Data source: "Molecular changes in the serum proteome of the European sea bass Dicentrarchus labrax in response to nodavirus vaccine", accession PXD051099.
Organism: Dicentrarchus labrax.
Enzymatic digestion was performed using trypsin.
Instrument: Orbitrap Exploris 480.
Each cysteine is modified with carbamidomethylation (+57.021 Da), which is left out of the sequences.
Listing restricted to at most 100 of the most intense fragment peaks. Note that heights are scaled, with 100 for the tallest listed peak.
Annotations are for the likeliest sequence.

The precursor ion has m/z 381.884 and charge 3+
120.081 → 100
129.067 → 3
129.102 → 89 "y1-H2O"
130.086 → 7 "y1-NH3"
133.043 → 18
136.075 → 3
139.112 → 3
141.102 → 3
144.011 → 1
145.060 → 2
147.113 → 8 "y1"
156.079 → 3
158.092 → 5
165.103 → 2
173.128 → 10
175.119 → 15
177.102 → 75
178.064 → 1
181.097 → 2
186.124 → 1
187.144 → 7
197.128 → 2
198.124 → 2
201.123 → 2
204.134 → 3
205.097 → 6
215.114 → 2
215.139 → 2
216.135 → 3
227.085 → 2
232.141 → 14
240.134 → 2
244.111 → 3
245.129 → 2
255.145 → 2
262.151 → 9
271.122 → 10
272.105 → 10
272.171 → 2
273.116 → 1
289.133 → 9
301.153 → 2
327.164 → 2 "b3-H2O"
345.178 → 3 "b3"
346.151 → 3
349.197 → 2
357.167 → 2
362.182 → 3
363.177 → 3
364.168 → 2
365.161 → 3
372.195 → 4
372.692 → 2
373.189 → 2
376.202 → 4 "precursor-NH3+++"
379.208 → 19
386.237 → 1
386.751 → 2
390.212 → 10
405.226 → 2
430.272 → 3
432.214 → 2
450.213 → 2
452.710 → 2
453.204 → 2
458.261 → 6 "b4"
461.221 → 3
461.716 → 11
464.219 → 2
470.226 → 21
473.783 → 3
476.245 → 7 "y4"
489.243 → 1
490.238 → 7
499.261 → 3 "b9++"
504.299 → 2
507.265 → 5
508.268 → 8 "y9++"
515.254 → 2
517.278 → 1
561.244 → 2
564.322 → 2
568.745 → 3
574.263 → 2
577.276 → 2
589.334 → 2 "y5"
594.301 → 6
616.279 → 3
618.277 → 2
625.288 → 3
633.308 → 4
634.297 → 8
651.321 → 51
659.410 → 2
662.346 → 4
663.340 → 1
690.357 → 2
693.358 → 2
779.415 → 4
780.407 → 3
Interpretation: KTDIPLSNQK (90%)
PTMs: none; Formula: C49H86N14O17; Calculated mass: 1142.6295 Da; Explained intensity: 19%; Bonds covered: 6 of 9; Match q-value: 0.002; Source protein: Apolipoprotein Ba (apoba, A0A8C4DSJ0); Protein positions: 511-520; Organism: Dicentrarchus labrax; Measured neutral mass: 1142.630 Da; Stretches of unproven order: T2-D3, S7-Q9